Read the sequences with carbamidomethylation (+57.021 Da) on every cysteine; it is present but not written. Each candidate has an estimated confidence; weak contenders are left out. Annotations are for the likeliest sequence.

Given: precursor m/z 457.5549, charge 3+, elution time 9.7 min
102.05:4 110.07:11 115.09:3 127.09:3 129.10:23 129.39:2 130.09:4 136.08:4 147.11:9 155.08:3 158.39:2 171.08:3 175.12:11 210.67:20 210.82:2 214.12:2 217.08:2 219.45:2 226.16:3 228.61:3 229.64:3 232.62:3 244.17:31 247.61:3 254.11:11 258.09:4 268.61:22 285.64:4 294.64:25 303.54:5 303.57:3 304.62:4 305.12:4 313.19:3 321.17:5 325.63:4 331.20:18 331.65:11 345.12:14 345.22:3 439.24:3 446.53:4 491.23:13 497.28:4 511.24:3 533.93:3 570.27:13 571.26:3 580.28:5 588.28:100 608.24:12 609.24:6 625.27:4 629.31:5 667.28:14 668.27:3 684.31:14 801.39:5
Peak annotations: 147.11 [y1 +K], 244.17 [y2 +P], 331.20 [y3 +S], 491.23 [y4 +C], 588.28 [y5 +P], 294.64 [y5 2+], 801.39 [y7 +NV], 580.28 [y10 2+ +SRN[Deamidated]], 570.27 [b5], 285.64 [b5 2+], 684.31 [b6 +N], 129.10 [y1-H2O], 130.09 [y1-NH3], 226.16 [y2-H2O], 313.19 [y3-H2O], 571.26 [y5-NH3], 667.28 [b6-NH3], 258.09 [int. PC], 345.12 [int. PCS]
Sequence: NPSRN[Deamidated]NVPCSPK (75%) or NPSRNN[Deamidated]VPCSPK (5%) or N[Deamidated]PSRNNVPCSPK (5%)
Localization is not certain.
Neutral mass: 1369.643 Da

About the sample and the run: The sample was sourced from Homo sapiens. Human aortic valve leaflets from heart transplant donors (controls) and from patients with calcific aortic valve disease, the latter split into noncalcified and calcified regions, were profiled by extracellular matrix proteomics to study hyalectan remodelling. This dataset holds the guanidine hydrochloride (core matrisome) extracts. The sample: material: aortic valve leaflet; extract: 4 M guanidine hydrochloride extract (core matrisome), deglycosylated. Digested with trypsin. The measurements used Q Exactive HF as the mass spectrometer and HCD for fragmentation.